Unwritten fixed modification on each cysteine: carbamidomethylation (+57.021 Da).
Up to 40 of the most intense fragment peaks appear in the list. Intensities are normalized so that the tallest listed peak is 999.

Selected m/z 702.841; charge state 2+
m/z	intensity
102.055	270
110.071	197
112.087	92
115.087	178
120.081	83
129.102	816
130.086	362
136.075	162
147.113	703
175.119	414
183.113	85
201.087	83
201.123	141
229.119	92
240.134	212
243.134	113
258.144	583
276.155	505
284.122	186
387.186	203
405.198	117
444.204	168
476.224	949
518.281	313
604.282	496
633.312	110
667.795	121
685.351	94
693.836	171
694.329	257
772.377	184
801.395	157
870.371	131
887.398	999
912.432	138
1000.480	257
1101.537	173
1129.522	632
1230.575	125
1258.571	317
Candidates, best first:
* RFGDQPADLEEK, probability 99%
Modifications: none
Formula: C60H93N17O22
Bond coverage: 7 of 11
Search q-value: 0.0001
Neutral mass: 1403.667 Da
Stretches of unproven order: R1-D4, P6-A7
Labelled peaks: 102.055 -> immonium E; 112.087 -> immonium R-NH3; 120.081 -> immonium F; 129.102 -> y1-H2O+; 130.086 -> y1-NH3+; 147.113 -> y1+; 201.123 -> DL-CO internal; 229.119 -> DL internal; 243.134 -> LE internal; 258.144 -> y2-H2O+; 276.155 -> y2+; 284.122 -> PAD internal; 387.186 -> y3-H2O+; 405.198 -> y3+; 444.204 -> b8++; 476.224 -> b4+; 518.281 -> y4+; 604.282 -> b5+; 633.312 -> y5+; 693.836 -> precursor-H2O++; 694.329 -> precursor-NH3++; 772.377 -> b7+; 801.395 -> y7+; 870.371 -> b8-NH3+; 887.398 -> b8+; 912.432 -> y8-NH3+; 1000.480 -> b9+; 1129.522 -> b10+; 1230.575 -> a11+; 1258.571 -> b11+

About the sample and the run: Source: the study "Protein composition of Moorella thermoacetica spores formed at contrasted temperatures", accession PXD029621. Species: Moorella thermoacetica ATCC 39073. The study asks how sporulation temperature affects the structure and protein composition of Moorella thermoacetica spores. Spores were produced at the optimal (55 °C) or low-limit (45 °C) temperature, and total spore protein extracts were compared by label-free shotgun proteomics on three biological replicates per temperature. Recorded for this sample: strain: ATCC 39073; material: spores; treatment: sporulation at 55 °C; medium: meat liver agar; extract: total spore protein extract. Digestion enzyme: trypsin. Setup: Exactive Plus, HCD.